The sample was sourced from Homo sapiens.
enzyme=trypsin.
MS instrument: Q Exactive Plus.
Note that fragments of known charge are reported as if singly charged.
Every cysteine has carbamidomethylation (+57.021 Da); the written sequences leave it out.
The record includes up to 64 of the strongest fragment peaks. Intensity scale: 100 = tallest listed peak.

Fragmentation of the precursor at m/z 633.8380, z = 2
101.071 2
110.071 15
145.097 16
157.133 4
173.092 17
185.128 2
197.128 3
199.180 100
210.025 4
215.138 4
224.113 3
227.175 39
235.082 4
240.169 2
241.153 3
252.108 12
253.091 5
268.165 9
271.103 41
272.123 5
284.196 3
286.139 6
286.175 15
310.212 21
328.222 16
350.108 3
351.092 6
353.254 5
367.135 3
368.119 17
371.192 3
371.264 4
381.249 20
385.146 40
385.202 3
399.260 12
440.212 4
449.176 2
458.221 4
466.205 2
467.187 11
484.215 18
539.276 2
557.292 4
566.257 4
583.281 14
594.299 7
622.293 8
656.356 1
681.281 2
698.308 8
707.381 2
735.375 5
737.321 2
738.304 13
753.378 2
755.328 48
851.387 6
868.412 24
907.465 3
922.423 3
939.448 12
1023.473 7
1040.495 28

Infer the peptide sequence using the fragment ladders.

With m/z 633.8380 and charge 2+, the precursor has a neutral mass of 1265.661 Da.

Reading from the C-terminal end, the y series starts at water plus a proton (19.018):
y2 271.103: +252.085 = a gap that fits D + H (order open)
y3 385.146: +114.043 = N
y4 484.215: +99.069 = V
y5 583.281: +99.066 = V
y6 698.308: +115.027 = D
y7 755.328: +57.020 = G
y8 868.412: +113.084 = L/I
y9 939.448: +71.036 = A
y10 1040.495: +101.047 = T
Last y ion to MH+: 226.17 = perhaps L/I + L/I

We read the b series from the N-terminus, starting from a proton (1.007):
b2 227.175: +226.168 = perhaps L/I + L/I
b3 328.222: +101.047 = T
b4 399.260: +71.038 = A

Partial sequence: <226.168>TALGDVVN<252.085>. Any L could be I.

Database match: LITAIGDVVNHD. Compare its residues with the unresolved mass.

The gap of 226.168 is LI, calculated 226.168.
The gap of 252.085 is HD, calculated 252.086.
The whole peptide comes to 1265.662 Da, against 1265.661 measured.

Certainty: high
Interpreted peaks: 271.103 (y2), 385.146 (y3), 484.215 (y4), 583.281 (y5), 698.308 (y6), 755.328 (y7), 868.412 (y8), 939.448 (y9), 1040.495 (y10), 227.175 (b2), 328.222 (b3), 399.260 (b4), 253.091 (y2-H2O), 367.135 (y3-H2O), 368.119 (y3-NH3), 466.205 (y4-H2O), 467.187 (y4-NH3), 566.257 (y5-NH3), 681.281 (y6-NH3), 737.321 (y7-H2O), 738.304 (y7-NH3), 851.387 (y8-NH3), 922.423 (y9-NH3), 1023.473 (y10-NH3), 310.212 (b3-H2O), 381.249 (b4-H2O), 199.180 (a2), 371.264 (a4), 145.097 (int(TA-CO)), 157.133 (int(AI-CO)), 173.092 (int(TA)), 185.128 (int(AI)), 197.128 (int(IT-H2O)), 215.138 (int(IT)), 224.113 (int(NH-CO)), 252.108 (int(NH)), 268.165 (int(ITA-H2O)), 272.123 (int(GDV)), 286.139 (int(IGD)), 286.175 (int(ITA)), 371.192 (int(GDVV)), 110.071 (imm(H))